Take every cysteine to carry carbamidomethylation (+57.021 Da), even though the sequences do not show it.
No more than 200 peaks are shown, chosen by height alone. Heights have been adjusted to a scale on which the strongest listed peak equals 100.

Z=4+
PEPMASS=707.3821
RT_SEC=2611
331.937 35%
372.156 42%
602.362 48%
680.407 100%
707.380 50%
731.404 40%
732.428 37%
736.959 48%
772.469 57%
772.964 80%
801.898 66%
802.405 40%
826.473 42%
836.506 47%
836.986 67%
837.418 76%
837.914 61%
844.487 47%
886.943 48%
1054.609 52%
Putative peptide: no peptide assigned
Precursor neutral mass: 2825.499 Da

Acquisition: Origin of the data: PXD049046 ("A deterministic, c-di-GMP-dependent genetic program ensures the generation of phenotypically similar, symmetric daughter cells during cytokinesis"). Material from Myxococcus xanthus was analysed. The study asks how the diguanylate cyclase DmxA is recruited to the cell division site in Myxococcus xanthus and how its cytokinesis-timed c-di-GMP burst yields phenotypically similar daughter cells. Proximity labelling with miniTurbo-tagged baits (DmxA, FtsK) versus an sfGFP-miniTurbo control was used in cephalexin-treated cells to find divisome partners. Digestion: trypsin. The mass spectrometer used was Orbitrap Exploris 480, with HCD as the fragmentation method.